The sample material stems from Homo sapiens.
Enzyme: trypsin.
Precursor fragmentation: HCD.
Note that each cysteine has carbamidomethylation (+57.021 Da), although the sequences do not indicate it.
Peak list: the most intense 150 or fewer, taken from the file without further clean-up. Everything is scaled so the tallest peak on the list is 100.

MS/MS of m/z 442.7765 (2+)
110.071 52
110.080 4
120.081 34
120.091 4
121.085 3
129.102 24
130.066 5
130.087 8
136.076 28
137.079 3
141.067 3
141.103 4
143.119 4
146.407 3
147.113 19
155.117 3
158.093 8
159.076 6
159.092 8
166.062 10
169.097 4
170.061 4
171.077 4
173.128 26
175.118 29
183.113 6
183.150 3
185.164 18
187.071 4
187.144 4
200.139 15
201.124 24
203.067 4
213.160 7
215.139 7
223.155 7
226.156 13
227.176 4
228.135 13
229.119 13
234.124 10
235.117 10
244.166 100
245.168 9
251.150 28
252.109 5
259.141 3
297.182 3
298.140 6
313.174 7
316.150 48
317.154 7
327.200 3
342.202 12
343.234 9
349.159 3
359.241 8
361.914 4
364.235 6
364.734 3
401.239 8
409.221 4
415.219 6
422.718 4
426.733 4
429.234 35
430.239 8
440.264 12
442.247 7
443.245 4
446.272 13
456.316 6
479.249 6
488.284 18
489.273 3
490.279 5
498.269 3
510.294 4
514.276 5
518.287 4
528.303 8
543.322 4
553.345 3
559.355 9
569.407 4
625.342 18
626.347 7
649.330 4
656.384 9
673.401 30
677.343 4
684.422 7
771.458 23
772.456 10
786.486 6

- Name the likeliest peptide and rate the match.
  - ISDLLVPK | confident

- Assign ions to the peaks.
  129.102: y1-H2O
130.087: y1-NH3
147.113: y1
173.128: a2
183.113: b2-H2O
201.124: b2
226.156: y2-H2O
244.166: y2
245.168: y2 13C
298.140: b3-H2O
316.150: b3
317.154: b3 13C
342.202: DLL internal
343.234: y3
401.239: a4
429.234: b4
430.239: b4 13C
456.316: y4
569.407: y5
684.422: y6
771.458: y7
772.456: y7 13C

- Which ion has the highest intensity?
  Peak at m/z 244.166, assigned y2: the last 2 residues (PK), charge 1+.

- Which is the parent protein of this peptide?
  Rab GDP dissociation inhibitor beta (GDI2, P50395), residues 383 to 390.

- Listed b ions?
  b2, b3 and b4.